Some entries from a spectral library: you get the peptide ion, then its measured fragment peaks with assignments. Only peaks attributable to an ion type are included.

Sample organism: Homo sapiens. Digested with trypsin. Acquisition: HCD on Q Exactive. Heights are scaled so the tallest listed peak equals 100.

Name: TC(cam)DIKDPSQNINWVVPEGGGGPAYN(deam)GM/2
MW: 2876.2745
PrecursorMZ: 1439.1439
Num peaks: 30
332.160 2 int. PAY
377.112 6 b3
447.186 3 int. PAYN(deam)
455.188 3 int. PEGGGG
462.201 2 a4
485.170 12 y4
490.196 3 b4
540.278 2 int. PSQNI
653.259 18 y6
654.320 2 int. PSQNIN
710.280 7 y7
715.306 2 b6-H2O
733.317 12 b6
767.302 4 y8
824.318 2 y9
881.344 9 y10
1045.461 3 b9
1089.427 11 y12-H2O
1107.439 100 y12
1159.504 3 b10
1206.508 17 y13
1255.567 2 b11-NH3
1272.589 7 b11
1386.630 5 b12
1555.692 2 b13-NH3
1572.707 5 b13
1654.756 4 b14-NH3
1671.777 9 b14
1753.825 6 b15-NH3
1770.849 19 b15
Match confidence: 85%

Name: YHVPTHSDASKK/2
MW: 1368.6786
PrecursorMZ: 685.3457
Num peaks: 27
110.071 4 H immonium
129.102 8 y1-H2O
147.112 4 y1
209.139 2 int. HV-CO
237.134 5 int. HV
273.134 8 a2
275.206 1 y2
301.129 98 b2
340.124 1 int. HSD
382.188 2 b3-H2O
400.197 70 b3
433.276 5 y4
535.282 2 y10 2+
538.224 2 int. PTHSD
548.303 2 y5
603.814 1 y11 2+
609.260 5 int. PTHSDA
612.291 2 b11 2+
635.335 4 y6
772.391 4 y7
873.437 2 y8
937.412 2 b8
952.479 11 y9-H2O
970.492 100 y9
1051.549 4 y10-H2O
1069.558 28 y10
1223.566 2 b11
Match confidence: 99%

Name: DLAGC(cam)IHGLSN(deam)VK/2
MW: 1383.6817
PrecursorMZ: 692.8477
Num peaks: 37
110.071 35 H immonium
129.102 58 y1-H2O
130.086 26 y1-NH3
133.042 5 C(cam) immonium
147.112 55 y1
201.123 100 a2
228.170 9 y2-H2O
229.118 67 b2
246.181 78 y2
289.096 10 int. AGC(cam)
300.154 18 b3
357.176 11 b4
361.206 5 y3
448.239 12 y4
468.200 4 int. GC(cam)IH
517.207 11 b5
543.273 19 y10 2+
561.322 7 y5
578.791 39 y11 2+
618.344 51 y6
635.330 8 y12 2+
737.389 5 y7-H2O
739.356 9 a7
755.402 56 y7
767.347 19 b7
824.370 11 b8
868.486 23 y8
937.451 13 b9
1024.481 7 b10
1028.516 14 y9
1067.525 5 y10-H2O
1085.538 49 y10
1121.494 8 b11-H2O
1138.561 4 y11-H2O
1139.511 62 b11
1156.574 46 y11
1238.577 12 b12
Match confidence: 99%